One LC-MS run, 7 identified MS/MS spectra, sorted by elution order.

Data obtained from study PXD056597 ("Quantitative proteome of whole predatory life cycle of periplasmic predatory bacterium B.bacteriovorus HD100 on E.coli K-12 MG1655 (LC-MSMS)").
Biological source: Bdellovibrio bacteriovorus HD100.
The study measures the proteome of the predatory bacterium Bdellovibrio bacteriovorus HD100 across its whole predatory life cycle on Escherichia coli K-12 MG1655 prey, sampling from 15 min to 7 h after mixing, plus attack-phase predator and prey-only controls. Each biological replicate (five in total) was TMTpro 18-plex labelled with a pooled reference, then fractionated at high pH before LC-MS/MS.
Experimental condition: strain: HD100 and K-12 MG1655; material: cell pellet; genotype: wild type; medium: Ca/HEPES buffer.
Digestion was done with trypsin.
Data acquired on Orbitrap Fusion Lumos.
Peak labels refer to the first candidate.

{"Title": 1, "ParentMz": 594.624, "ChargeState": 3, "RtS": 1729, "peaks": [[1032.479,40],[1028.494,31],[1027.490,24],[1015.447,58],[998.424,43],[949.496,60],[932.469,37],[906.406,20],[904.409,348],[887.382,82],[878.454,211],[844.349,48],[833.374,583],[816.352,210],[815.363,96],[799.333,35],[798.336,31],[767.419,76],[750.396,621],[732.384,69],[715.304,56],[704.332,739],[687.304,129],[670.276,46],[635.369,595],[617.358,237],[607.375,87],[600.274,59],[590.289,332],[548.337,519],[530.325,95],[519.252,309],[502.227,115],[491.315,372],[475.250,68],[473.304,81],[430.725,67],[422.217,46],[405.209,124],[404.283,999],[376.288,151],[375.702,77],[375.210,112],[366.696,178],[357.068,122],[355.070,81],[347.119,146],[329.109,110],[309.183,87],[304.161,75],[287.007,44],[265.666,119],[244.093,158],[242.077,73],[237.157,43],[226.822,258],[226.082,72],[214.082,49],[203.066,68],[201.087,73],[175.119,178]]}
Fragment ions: 175.119 = y1, 304.161 = y2, 405.209 = y3, 519.252 = y4, 590.289 = y5, 704.332 = y6, 833.374 = y7, 904.409 = y8, 1032.479 = y9, 404.283 = b1, 491.315 = b2, 548.337 = b3, 635.369 = b4, 750.396 = b5, 878.454 = b6, 949.496 = b7, 502.227 = y4-NH3, 687.304 = y6-NH3, 815.363 = y7-H2O, 816.352 = y7-NH3, 887.382 = y8-NH3, 1015.447 = y9-NH3, 473.304 = b2-H2O, 530.325 = b3-H2O, 617.358 = b4-H2O, 732.384 = b5-H2O, 932.469 = b7-NH3, 376.288 = a1, 607.375 = a4, 201.087 = internal AE, 203.066 = internal SD, 244.093 = internal DQ, 347.119 = internal SGSD
Plausible peptides:
1. [TMTpro]-VSGSDQAENANTER, probability 99%
Elemental formula: C64[13C]7H117N21[15N]2O30; Protein's organism: Bdellovibrio bacteriovorus

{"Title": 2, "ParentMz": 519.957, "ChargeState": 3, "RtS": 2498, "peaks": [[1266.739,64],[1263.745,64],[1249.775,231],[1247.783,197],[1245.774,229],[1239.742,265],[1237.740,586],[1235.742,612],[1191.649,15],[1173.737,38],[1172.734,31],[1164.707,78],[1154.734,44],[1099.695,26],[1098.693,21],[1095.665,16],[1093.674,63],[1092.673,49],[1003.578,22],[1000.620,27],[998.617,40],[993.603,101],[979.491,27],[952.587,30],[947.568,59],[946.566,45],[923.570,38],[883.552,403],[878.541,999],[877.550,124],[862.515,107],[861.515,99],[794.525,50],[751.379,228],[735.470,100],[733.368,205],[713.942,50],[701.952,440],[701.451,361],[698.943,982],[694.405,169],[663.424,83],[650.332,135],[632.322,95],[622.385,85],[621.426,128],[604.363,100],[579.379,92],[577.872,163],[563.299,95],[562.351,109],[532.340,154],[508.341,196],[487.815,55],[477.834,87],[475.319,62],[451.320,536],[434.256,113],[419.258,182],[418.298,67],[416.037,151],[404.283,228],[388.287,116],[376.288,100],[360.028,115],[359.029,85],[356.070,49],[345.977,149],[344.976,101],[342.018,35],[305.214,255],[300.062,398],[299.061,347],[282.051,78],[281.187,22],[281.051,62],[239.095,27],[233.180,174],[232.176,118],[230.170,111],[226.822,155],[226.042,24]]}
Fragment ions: 451.320 = y1, 579.379 = y2, 694.405 = y3, 434.256 = b1, 563.299 = b2, 650.332 = b3, 751.379 = b4, 979.491 = b6, 562.351 = y2-NH3, 632.322 = b3-H2O, 733.368 = b4-H2O, 305.214 = intact tag
Plausible peptides:
1. [TMTpro]-EESTIDQK[TMTpro], probability 90%
Elemental formula: C54[13C]14H114N12[15N]4O24; Protein's organism: Bdellovibrio bacteriovorus

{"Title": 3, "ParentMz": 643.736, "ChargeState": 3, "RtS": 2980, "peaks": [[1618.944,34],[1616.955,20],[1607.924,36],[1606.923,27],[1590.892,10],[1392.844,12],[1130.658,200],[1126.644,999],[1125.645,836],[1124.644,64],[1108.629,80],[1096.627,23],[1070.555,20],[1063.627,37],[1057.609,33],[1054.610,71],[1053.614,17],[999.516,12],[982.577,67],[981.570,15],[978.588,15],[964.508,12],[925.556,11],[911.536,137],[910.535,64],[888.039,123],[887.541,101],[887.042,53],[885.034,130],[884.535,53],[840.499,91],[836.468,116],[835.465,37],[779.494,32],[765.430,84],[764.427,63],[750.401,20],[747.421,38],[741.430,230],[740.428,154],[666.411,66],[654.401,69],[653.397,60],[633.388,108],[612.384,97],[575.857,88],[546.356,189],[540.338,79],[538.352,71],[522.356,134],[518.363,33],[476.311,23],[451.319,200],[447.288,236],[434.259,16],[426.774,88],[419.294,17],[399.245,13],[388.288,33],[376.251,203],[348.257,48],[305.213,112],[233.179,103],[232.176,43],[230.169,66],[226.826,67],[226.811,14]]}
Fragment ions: 451.319 = y1, 538.352 = y2, 666.411 = y3, 779.494 = y4, 978.588 = y6, 426.774 = b2²⁺, 476.311 = b3²⁺, 540.338 = b4²⁺, 575.857 = b5²⁺, 305.213 = intact tag
Plausible peptides:
1. [TMTpro]-K[TMTpro]DVQALQSK[TMTpro], probability 90%
Elemental formula: C67[13C]21H152N16[15N]6O24; Protein's organism: Bdellovibrio bacteriovorus
Apparently also in the isolation window: [TMTpro]-AAVSMAK[TMTpro]/2 at m/z 643.39, with 447.288 = b2, 522.356 = y2, 546.356 = b3, 633.388 = b4, 653.397 = y3, 740.428 = y4, 764.427 = b5, 835.465 = b6, 910.535 = y6

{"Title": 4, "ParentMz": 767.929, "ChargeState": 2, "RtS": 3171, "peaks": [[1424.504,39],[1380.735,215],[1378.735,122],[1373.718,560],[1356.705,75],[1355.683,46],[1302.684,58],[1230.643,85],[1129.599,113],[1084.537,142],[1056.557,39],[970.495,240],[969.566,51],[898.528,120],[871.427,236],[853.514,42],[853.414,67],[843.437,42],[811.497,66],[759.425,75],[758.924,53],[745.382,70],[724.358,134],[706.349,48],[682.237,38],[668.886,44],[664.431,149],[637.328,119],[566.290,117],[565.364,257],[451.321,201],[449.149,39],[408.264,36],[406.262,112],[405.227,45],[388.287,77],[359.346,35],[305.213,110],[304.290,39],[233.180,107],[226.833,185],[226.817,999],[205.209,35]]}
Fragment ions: 451.321 = y1, 565.364 = y2, 664.431 = y3, 811.497 = y4, 898.528 = y5, 969.566 = y6, 1129.599 = y7, 406.262 = b1, 566.290 = b2, 637.328 = b3, 724.358 = b4, 871.427 = b5, 970.495 = b6, 1084.537 = b7, 706.349 = b4-H2O, 853.414 = b5-H2O, 843.437 = a5, 758.924 = precursor-H2O²⁺, 305.213 = intact tag, 759.425 = precursor-H2O²⁺ iso1
Plausible peptides:
1. [TMTpro]-TC[Carbamidomethyl]ASFVNK[TMTpro], probability 99%
Elemental formula: C55[13C]14H113N13[15N]4O19S; Protein's organism: Bdellovibrio bacteriovorus

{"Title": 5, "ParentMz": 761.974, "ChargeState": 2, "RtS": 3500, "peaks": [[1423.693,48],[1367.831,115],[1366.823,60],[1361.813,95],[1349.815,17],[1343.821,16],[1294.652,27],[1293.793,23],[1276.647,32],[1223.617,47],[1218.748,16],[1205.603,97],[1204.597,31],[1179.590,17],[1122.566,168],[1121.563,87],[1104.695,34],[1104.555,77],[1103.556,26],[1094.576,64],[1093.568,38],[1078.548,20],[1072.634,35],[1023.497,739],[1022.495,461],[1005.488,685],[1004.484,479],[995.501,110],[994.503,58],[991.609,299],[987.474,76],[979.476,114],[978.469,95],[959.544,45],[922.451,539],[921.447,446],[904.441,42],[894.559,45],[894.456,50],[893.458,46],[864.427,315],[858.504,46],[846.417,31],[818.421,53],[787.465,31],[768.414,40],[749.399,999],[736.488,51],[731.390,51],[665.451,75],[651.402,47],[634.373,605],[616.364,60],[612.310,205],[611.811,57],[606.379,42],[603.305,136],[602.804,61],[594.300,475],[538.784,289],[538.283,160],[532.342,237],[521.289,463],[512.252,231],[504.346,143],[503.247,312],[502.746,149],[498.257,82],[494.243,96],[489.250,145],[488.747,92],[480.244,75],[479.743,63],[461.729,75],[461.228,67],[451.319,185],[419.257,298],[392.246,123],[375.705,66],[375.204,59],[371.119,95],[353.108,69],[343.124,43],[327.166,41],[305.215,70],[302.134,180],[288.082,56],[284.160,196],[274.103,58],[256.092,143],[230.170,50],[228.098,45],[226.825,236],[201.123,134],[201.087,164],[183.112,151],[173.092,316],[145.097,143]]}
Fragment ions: 451.319 = y1, 665.451 = y3, 736.488 = y4, 894.559 = y6, 991.609 = y7, 1104.695 = y8, 419.257 = b1, 532.342 = b2, 787.465 = b5, 858.504 = b6, 959.544 = b7, 1072.634 = b8, 504.346 = a2, 305.215 = intact tag
Plausible peptides:
1. [TMTpro]-NIPSAATIK[TMTpro], probability 90%
Elemental formula: C56[13C]14H121N13[15N]4O19; Protein's organism: Bdellovibrio bacteriovorus

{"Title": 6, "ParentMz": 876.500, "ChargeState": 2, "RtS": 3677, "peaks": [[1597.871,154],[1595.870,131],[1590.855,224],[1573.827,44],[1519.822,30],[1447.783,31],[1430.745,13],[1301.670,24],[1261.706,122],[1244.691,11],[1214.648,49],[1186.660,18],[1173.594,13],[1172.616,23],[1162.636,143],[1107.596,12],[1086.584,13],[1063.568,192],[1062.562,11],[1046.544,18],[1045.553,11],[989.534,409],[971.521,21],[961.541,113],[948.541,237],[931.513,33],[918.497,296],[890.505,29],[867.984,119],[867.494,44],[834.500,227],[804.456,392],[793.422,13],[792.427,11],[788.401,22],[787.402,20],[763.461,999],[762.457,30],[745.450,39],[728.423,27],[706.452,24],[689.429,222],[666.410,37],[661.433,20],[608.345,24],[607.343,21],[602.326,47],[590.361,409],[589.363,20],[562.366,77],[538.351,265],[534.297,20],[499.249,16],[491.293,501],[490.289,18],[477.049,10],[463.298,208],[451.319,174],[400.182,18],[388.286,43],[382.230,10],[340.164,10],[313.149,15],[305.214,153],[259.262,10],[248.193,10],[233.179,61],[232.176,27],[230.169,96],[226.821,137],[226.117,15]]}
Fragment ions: 451.319 = y1, 538.351 = y2, 666.410 = y3, 763.461 = y4, 834.500 = y5, 948.541 = y6, 1063.568 = y7, 1162.636 = y8, 1261.706 = y9, 491.293 = b1, 590.361 = b2, 689.429 = b3, 804.456 = b4, 918.497 = b5, 989.534 = b6, 1086.584 = b7, 1214.648 = b8, 1301.670 = b9, 745.450 = y4-H2O, 931.513 = y6-NH3, 1045.553 = y7-H2O, 1046.544 = y7-NH3, 971.521 = b6-H2O, 463.298 = a1, 562.366 = a2, 661.433 = a3, 890.505 = a5, 961.541 = a6, 867.494 = precursor-H2O²⁺, 867.984 = precursor-NH3²⁺, 226.117 = internal PQ, 313.149 = internal PQS, 400.182 = internal VDNA, 305.214 = intact tag
Plausible peptides:
1. [TMTpro]-WVVDNAPQSK[TMTpro], probability 99%
Elemental formula: C67[13C]14H128N16[15N]4O22

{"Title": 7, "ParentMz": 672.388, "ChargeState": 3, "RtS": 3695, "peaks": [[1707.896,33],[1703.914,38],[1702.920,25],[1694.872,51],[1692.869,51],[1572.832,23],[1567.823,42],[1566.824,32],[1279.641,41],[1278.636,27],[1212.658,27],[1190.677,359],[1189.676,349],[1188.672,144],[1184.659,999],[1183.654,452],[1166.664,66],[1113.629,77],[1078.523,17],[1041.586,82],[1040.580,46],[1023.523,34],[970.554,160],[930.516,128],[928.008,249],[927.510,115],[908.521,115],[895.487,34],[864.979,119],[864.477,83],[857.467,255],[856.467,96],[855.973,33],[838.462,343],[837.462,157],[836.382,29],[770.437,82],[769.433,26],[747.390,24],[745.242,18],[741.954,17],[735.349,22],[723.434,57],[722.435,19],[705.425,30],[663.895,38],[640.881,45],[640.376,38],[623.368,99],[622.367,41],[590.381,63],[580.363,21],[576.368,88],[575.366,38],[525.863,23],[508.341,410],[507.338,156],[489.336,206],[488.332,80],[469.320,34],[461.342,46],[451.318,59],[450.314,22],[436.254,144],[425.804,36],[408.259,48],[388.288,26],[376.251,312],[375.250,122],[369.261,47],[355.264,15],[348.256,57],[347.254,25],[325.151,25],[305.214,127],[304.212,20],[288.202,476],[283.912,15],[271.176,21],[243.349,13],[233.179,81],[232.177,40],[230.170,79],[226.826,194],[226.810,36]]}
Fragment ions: 288.202 = y2, 735.349 = y6, 1078.523 = y9, 1278.636 = y11, 369.261 = b1²⁺, 425.804 = b2²⁺, 469.320 = b3²⁺, 525.863 = b4²⁺, 590.381 = b5²⁺, 864.477 = b10²⁺, 271.176 = y2-NH3, 855.973 = b10-NH3²⁺, 305.214 = intact tag, 864.979 = b10²⁺ iso1, 1279.641 = y11 iso1
Plausible peptides:
1. [TMTpro]-K[TMTpro]ISIETSNMDIR, probability 90%
Elemental formula: C74[13C]14H153N19[15N]4O27S; Protein's organism: Bdellovibrio bacteriovorus